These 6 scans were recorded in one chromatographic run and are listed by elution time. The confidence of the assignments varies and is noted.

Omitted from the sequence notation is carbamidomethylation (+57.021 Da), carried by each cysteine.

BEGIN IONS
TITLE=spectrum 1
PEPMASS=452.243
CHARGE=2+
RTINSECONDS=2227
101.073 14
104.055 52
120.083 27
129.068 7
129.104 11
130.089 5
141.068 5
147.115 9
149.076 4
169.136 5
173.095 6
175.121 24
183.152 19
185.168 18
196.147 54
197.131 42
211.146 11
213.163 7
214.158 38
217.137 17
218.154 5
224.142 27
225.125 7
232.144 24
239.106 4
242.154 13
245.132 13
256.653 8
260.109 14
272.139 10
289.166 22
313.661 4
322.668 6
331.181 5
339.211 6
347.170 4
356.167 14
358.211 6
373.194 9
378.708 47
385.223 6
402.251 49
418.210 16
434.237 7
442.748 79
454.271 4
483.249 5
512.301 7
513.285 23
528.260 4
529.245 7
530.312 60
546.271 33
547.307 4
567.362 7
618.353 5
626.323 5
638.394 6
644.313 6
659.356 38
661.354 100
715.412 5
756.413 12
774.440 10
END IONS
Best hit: FPLQAN[Deamidated]GR
Match confidence: 99%
Alternatives: none
Fragment assignments:
| m/z | ion |
|---|---|
| 101.073 | immonium Q |
| 120.083 | immonium F |
| 175.121 | y1 |
| 217.137 | a2 |
| 232.144 | y2 |
| 245.132 | b2 |
| 347.170 | y3 |
| 378.708 | y7++ |
| 418.210 | y4 |
| 529.245 | y5-NH3 |
| 546.271 | y5 |
| 659.356 | y6 |
| 756.413 | y7 |

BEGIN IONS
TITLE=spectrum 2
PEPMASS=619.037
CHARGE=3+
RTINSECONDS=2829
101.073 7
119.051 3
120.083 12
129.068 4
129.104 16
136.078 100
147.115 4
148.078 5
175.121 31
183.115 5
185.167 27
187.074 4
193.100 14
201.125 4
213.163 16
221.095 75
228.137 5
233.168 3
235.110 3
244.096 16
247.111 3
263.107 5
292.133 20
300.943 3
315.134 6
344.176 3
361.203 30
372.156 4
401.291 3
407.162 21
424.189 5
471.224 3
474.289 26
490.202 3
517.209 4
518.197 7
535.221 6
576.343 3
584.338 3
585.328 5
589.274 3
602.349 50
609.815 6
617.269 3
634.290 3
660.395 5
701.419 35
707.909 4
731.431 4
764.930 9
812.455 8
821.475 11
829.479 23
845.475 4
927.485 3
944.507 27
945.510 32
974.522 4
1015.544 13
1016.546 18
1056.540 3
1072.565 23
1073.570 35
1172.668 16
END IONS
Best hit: LVINGGKPLSGELTISGAK isolated at M+1
Match confidence: 90%
Alternatives: none
Fragment assignments:
| m/z | ion |
|---|---|
| 129.104 | y1-H2O |
| 147.115 | y1 |
| 185.167 | a2 |
| 201.125 | y2-NH3 |
| 213.163 | b2 |
| 576.343 | y6 |
| 707.909 | y15++ |
| 764.930 | y16++ |
| 821.475 | y17++ |
| 945.510 | y10-NH3 |
| 1172.668 | y12 |

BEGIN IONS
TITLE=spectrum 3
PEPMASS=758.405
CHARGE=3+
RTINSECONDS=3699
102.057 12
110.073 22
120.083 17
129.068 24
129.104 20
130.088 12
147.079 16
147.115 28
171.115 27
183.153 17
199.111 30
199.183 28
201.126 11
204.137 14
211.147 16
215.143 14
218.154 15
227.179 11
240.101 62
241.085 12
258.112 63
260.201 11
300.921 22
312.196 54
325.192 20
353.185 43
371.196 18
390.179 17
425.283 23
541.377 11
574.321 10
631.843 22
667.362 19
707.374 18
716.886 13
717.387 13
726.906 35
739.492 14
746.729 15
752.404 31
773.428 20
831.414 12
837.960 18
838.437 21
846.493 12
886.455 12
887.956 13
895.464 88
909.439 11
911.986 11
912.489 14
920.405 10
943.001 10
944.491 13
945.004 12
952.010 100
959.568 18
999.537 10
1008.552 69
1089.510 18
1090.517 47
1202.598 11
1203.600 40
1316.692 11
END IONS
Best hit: unknown

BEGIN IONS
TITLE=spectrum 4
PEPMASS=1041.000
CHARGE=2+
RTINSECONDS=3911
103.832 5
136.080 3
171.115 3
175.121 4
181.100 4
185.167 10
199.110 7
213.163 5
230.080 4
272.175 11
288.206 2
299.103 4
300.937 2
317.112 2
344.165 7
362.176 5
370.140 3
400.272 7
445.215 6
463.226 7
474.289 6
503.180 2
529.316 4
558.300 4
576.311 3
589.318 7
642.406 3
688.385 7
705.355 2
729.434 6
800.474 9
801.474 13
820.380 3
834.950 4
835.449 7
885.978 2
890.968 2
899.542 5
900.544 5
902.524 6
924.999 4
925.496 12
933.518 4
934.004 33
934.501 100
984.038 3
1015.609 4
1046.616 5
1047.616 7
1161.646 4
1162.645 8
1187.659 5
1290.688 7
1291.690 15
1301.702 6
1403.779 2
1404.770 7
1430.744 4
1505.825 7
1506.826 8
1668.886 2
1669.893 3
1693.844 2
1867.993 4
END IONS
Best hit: DNSADFENGDLTIVDWLR isolated at M+1
Match confidence: 99%
Alternatives: none
Fragment assignments:
| m/z | ion |
|---|---|
| 175.121 | y1 |
| 230.080 | b2 |
| 288.206 | y2 |
| 299.103 | b3-H2O |
| 317.112 | b3 |
| 370.140 | b4-H2O |
| 474.289 | y3 |
| 503.180 | b5 |
| 589.318 | y4 |
| 688.385 | y5 |
| 801.474 | y6 |
| 902.524 | y7 |
| 1015.609 | y8 |
| 1187.659 | y10 |
| 1301.702 | y11 |
| 1430.744 | y12 |

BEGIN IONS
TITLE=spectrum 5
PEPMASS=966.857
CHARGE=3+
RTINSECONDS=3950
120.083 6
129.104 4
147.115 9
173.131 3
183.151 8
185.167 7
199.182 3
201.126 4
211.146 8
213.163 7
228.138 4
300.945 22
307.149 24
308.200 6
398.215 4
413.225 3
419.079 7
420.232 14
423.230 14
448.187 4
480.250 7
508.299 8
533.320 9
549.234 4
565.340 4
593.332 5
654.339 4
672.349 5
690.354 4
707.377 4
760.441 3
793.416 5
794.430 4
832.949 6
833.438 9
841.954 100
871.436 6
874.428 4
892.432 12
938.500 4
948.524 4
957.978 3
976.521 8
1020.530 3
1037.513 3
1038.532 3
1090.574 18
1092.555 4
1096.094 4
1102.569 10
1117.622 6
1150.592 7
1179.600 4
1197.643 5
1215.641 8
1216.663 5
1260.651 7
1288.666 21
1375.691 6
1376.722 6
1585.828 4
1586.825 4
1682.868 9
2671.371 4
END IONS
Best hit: LVMTTGSW[Oxidation]PIIPPIDGINSENILLCK isolated at M+1
Match confidence: 98%
Alternatives: none
Fragment assignments:
| m/z | ion |
|---|---|
| 129.104 | y1-H2O |
| 147.115 | y1 |
| 183.151 | int. PI-CO |
| 185.167 | a2 |
| 211.146 | int. PI |
| 213.163 | b2 |
| 228.138 | int. IN |
| 307.149 | y2 |
| 308.200 | int. IPP |
| 420.232 | y3 |
| 423.230 | int. PPID |
| 448.187 | int. TGSW[Oxidation] |
| 480.250 | y8-NH3++ |
| 533.320 | y4 |
| 593.332 | y10-H2O++ |
| 672.349 | b7-H2O |
| 690.354 | b7 |
| 760.441 | y6 |
| 793.416 | y14++ |
| 832.949 | y15-H2O++ |
| 833.438 | y15-NH3++ |
| 841.954 | y15++ |
| 874.428 | b8-H2O |
| 892.432 | b8 |
| 976.521 | y8 |
| 1090.574 | y9 |
| 1096.094 | y19-NH3++ |
| 1102.569 | b10 |
| 1197.643 | b11-H2O |
| 1215.641 | b11 |
| 1260.651 | y11 |
| 1375.691 | y12 |
| 1585.828 | y14 |
| 1586.825 | y14 isotope |
| 1682.868 | y15 |

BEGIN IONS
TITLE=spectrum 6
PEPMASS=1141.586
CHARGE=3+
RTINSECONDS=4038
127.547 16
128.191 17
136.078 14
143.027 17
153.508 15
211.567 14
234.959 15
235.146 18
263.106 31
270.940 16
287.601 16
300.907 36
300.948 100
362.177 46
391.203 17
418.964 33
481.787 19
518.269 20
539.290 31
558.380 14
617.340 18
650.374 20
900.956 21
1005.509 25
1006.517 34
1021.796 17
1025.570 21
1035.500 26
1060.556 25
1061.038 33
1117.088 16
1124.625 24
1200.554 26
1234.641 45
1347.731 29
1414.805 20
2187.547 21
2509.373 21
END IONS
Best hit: DFVVGVAEELEIPFQYTVIAGGGTDAGSQHVSK isolated at M+2
Match confidence: 55%
Alternatives: none
Fragment assignments:
| m/z | ion |
|---|---|
| 136.078 | immonium Y |
| 263.106 | b2 |
| 362.177 | b3 |
| 518.269 | b5 |
| 617.340 | b6 |
| 1117.088 | y22++ |

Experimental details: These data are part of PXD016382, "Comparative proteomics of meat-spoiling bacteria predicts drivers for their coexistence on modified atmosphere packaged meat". Experimental condition: material: bacterial cells; medium: meat simulation medium; time: exponential growth phase. Cleaved with trypsin. Acquisition: HCD on Q Exactive HF-X.